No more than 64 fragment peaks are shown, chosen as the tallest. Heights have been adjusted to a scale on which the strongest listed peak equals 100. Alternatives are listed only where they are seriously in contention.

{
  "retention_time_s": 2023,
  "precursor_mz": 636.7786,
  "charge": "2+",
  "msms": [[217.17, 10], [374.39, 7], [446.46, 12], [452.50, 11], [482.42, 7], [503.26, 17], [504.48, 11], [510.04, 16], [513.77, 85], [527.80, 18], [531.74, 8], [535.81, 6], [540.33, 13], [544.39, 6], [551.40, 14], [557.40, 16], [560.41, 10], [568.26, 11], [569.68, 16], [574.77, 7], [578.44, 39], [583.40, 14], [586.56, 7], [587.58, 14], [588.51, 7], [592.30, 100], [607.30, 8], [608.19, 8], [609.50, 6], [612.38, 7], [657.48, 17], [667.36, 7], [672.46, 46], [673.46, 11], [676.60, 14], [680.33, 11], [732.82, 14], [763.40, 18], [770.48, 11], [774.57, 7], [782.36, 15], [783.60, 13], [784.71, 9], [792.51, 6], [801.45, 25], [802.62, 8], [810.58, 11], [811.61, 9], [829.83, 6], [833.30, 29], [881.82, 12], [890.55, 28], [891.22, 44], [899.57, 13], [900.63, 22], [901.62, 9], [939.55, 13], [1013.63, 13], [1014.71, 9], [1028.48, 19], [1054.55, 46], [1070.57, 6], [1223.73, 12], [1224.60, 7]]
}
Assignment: MLEEIM[+15.9949]KYEA
Certainty: very strong
Also possible: nothing close
Modifications: oxidation on M6; Elemental formula: C55H89N11O19S2; Error: -27.6 ppm; Explained intensity: 30%; Bonds covered: 8 of 9; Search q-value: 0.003; Protein match: Fibrinogen gamma chain (FGG, P02679); Protein positions: 115-124; Precursor neutral mass: 1271.543 Da; Order not fixed by the main ion series: M1-L2
Matched peaks: 657.48: y5; 770.48: y6; 899.57: y7; 1028.48: y8; 374.39: b3; 503.26: b4; 763.40: b6; 891.22: b7; 446.46: b7++; 1054.55: b8; 592.30: b9++; 217.17: a2

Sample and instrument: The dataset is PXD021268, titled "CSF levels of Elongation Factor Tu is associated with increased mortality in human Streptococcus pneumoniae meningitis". Species sampled: Homo sapiens. Experimental condition: material: cerebrospinal fluid; clinical group: pneumococcal meningitis; time: hospital admission, before antibiotics. Protease used: trypsin. Instrument: LTQ Orbitrap (fragmentation by CID). Fragment tolerance: 0.5 m/z.